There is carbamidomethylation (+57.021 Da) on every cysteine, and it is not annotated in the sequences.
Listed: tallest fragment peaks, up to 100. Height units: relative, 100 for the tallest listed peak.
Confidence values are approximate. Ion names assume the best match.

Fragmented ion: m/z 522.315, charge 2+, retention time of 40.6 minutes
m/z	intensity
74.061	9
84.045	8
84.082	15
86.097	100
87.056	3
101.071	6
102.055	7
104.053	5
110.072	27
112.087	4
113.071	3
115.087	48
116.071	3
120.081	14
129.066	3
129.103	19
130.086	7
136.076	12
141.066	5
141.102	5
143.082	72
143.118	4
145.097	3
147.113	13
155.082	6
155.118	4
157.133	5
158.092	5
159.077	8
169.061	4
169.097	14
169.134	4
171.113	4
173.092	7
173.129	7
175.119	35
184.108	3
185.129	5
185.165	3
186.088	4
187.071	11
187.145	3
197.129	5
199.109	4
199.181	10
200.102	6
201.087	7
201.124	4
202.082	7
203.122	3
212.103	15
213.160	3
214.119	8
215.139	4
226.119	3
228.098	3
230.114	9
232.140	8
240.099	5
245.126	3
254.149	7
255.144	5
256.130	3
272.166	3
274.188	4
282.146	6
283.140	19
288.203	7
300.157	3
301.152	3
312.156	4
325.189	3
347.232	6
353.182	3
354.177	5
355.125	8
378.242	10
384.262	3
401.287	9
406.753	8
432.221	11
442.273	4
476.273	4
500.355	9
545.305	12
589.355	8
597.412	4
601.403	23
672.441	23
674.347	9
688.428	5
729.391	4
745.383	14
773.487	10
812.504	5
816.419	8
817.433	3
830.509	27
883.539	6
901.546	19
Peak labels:
86.097 imm. L/I
143.082 b2
115.087 a2
175.119 y1
830.509 y8
601.403 y5
672.441 y6
901.546 y9
212.103 internal AGT-H2O
773.487 y7
378.242 y7-H2O++
230.114 internal AGT
401.287 y3
74.061 imm. T
500.355 y4
406.753 y8-H2O++
159.077 internal GT
214.119 b3
288.203 y2
173.129 internal TV-CO
173.092 internal TA
101.071 internal AG-CO
155.082 internal TA-H2O
200.102 internal AAG
883.539 y9-H2O
141.066 internal GT-H2O
158.092 y1-NH3
354.177 b5-H2O
812.504 y8-H2O
112.087 imm. R-NH3
201.124 internal TV
442.273 y9-H2O++
129.066 internal AG
301.152 internal AAGT
185.165 internal VL-CO
213.160 internal VL
145.097 internal TA-CO
384.262 y3-NH3
Best hit: AAAGTATVLLR
Confidence: secure
Share of listed intensity explained: 56% | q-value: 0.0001 | Order not fixed by the main ion series: none
Likely interfering peptide: EGIAELAEGR, 2+, precursor 522.77. Ions: b2 187.071, y2 232.140, b3 300.157, y4 432.221, y5 545.305, y6 674.347, y7 745.383

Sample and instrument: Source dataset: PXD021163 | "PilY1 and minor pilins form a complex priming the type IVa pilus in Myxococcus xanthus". Species: Myxococcus xanthus DK 1622. The sample: strain: DK1622 derivative. Digestion of the proteins employed trypsin. These spectra were measured on Q Exactive.